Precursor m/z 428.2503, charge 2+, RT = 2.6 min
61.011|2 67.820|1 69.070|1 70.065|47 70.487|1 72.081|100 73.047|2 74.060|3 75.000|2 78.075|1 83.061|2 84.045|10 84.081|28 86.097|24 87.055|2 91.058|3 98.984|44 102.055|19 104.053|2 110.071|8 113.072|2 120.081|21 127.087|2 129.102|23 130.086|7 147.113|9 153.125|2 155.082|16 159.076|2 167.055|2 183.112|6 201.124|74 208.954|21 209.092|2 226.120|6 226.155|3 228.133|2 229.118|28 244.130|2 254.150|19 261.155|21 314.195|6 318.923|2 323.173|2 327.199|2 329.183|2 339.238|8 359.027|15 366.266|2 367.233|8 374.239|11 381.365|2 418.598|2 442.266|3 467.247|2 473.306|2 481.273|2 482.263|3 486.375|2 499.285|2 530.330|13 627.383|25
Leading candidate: VEPGVINK, 99%
Mods: none
Precursor error: -0.1 ppm
Backbone bonds with an ion: 6 of 7
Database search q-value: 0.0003
Residues whose order the peaks leave open: V1-E2
Interpreted peaks: 147.113 [y1]; 261.155 [y2]; 374.239 [y3]; 473.306 [y4]; 530.330 [y5]; 627.383 [y6]; 314.195 [y6(2+)]; 229.118 [b2]; 482.263 [b5]; 129.102 [y1-H2O]; 130.086 [y1-NH3]; 244.130 [y2-NH3]; 201.124 [a2]; 127.087 [int PG-CO]; 155.082 [int PG]; 228.133 [int IN]; 254.150 [int PGV]; 367.233 [int PGVI]; 481.273 [int PGVIN]; 70.065 [Imm-P]; 72.081 [Imm-V]; 84.045 [Imm-E-H2O]; 84.081 [Imm-K-NH3]; 86.097 [Imm-L/I]; 87.055 [Imm-N]; 102.055 [Imm-E]

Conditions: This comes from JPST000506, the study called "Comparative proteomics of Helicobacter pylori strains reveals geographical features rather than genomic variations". Digestion was done with trypsin.